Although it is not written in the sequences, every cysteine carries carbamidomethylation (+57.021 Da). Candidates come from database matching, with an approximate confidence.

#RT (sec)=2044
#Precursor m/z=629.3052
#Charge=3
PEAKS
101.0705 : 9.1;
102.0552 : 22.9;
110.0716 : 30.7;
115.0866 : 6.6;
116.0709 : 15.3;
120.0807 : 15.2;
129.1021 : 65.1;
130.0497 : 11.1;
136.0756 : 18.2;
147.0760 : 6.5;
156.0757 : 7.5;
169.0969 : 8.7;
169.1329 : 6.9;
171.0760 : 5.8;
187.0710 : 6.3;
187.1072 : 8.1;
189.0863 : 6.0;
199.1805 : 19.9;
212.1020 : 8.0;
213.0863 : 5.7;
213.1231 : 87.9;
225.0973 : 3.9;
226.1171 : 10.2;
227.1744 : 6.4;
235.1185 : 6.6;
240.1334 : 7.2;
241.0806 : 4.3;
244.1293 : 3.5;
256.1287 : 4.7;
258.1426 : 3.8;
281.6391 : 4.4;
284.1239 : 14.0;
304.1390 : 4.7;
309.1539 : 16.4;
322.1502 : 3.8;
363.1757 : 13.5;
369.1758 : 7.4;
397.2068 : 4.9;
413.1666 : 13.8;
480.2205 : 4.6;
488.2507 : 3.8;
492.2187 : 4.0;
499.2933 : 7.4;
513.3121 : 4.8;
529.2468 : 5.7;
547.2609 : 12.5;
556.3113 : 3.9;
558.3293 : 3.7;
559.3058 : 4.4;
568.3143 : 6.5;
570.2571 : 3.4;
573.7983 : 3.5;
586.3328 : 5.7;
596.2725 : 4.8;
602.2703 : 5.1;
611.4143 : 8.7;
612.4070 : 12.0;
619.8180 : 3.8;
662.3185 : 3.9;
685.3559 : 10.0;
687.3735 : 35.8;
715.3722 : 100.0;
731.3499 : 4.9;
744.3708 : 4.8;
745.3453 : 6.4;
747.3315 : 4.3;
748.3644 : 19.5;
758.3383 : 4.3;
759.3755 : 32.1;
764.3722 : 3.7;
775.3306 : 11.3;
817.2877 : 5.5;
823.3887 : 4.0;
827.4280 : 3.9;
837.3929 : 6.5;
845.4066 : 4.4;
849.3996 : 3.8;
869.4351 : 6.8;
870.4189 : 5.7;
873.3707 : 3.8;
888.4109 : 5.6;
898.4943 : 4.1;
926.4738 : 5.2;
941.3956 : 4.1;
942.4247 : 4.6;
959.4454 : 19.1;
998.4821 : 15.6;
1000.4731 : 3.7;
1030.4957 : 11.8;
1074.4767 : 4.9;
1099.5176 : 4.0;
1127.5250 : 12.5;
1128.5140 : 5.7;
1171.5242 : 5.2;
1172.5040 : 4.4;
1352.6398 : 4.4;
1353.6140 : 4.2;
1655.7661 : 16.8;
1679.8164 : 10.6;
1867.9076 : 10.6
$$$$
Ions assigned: [(116.07, "y1 +P"), (213.12, "y2 +P"), (397.21, "y4 +PS"), (662.32, "y6 +QH"), (759.38, "y7 +P"), (888.41, "y8 +E"), (1074.48, "y10 +GE"), (1171.52, "y11 +P"), (499.29, "b5"), (586.33, "b6 +S"), (715.37, "b7 +E"), (869.44, "b9 +PG"), (998.48, "b10 +E"), (1127.53, "b11 +E"), (1352.64, "b13 +PQ"), (745.35, "b14^2 +H"), (837.39, "b16^2 +PS"), (870.42, "y8-18"), (568.31, "b6-18"), (1655.77, "b16-18"), (558.33, "a6"), (687.37, "a7"), (284.12, "int(EPG)"), (304.14, "int(HPS-18)"), (322.15, "int(HPS)"), (363.18, "int(PQH)"), (413.17, "int(EPGE)"), (492.22, "int(EPQH)"), (547.26, "int(PQHPS)"), (101.07, "immonium Q"), (102.06, "immonium E"), (110.07, "immonium H")]
Interpretation: GRATLSEPGEEPQHPSPP
ID confidence: confident
Calculated monoisotopic mass: 1884.8966 Da
Error: -1.5 ppm
Cleavages seen: 12 of 17
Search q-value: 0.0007
Taxon: Mus musculus
Neutral mass: 1884.894 Da

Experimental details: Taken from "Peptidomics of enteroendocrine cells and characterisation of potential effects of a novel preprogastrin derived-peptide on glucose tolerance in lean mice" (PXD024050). The sample was taken from Mus musculus. No protease was used to prepare these peptides. The instrument used was Q Exactive.